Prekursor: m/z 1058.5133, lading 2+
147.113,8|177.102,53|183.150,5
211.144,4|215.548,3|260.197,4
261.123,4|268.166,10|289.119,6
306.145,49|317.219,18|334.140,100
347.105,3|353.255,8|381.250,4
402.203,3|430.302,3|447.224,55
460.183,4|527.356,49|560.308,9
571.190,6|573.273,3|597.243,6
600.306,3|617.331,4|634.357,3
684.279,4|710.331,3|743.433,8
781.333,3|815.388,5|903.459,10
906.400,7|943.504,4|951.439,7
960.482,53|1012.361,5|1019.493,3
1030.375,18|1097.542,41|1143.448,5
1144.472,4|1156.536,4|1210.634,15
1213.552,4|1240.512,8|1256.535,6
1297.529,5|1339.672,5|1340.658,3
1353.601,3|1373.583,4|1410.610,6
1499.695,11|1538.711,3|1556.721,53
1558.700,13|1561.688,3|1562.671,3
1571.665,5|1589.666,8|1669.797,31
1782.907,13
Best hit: (cam)-FELLGC(cam)ELHGC(cam)SEPLGLK (0.60); or FE(cam)LLGC(cam)ELHGC(cam)SEPLGLK (0.10)
Positional isomers that this scan does not fully resolve.
Matched peaks, taking the likeliest candidate: [(147.11, "y1"), (260.20, "y2"), (317.22, "y3"), (430.30, "y4"), (527.36, "y5"), (743.43, "y7"), (903.46, "y8"), (960.48, "y9"), (1097.54, "y10"), (1210.63, "y11"), (1339.67, "y12"), (1499.70, "y13"), (1556.72, "y14"), (1669.80, "y15"), (1782.91, "y16"), (334.14, "b2"), (447.22, "b3"), (560.31, "b4"), (617.33, "b5"), (906.40, "b7"), (1019.49, "b8"), (1156.54, "b9"), (1213.55, "b10"), (1373.58, "b11"), (1589.67, "b13"), (1538.71, "y14-H2O"), (1571.67, "b13-H2O"), (177.10, "a1"), (306.15, "a2"), (1561.69, "a13"), (183.15, "internal PL-CO"), (211.14, "internal PL"), (268.17, "internal PLG"), (347.11, "internal GC(cam)E"), (381.25, "internal PLGL"), (460.18, "internal LGC(cam)E")]

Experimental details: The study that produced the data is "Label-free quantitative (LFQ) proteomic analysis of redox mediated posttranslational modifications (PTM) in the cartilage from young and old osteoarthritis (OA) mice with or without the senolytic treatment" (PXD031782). Taxon: Mus musculus. Recorded for this sample: strain: C57BL/6; material: knee joint cartilage; health: osteoarthritis (anterior cruciate ligament transection). Cleaved with trypsin. For these measurements the instrument was Q Exactive HF.